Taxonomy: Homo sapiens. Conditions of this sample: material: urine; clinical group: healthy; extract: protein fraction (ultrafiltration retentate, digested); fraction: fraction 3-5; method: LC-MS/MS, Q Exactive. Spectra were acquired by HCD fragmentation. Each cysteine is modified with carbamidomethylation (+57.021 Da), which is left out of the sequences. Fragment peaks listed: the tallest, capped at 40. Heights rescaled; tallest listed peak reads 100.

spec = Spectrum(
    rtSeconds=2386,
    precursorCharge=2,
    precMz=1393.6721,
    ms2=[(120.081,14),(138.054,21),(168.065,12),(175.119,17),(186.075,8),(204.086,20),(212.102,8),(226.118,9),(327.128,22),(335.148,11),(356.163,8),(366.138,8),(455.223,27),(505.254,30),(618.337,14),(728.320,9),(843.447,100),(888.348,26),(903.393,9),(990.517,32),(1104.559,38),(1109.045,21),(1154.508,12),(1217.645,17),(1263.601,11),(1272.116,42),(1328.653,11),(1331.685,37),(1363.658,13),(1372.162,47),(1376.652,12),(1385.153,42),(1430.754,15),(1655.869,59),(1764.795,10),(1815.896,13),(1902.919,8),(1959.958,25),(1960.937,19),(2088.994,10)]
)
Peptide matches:
1. (carb)-SLPNDKEGSCPQVNINFPQLGLCR: 0.99
Chemical formula: C117H188N36O39S2
Precursor error: +0.7 ppm
Bonds covered: 19 of 23
From protein: WAP four-disulfide core domain protein 2 (WFDC2, Q14508)
Taxon: Homo sapiens
Precursor neutral mass: 2785.330 Da
Residues whose order the peaks leave open: P3-N4, P11-Q12, P18-Q19, G21-L22
Peak identities: immonium F 120.081, y1 175.119, int PN 212.102, b2-H2O 226.118, int PND 327.128, y2 335.148, b4 455.223, y4 505.254, y5 618.337, y7 843.447, y8 990.517, y9 1104.559, y19++ 1109.045, y10 1217.645, y22-NH3++ 1263.601, y22++ 1272.116, y23++ 1328.653, y11 1331.685, precursor-NH3++ 1385.153, y12 1430.754, y14 1655.869, y15 1815.896, y16 1902.919, y17 1959.958, y18 2088.994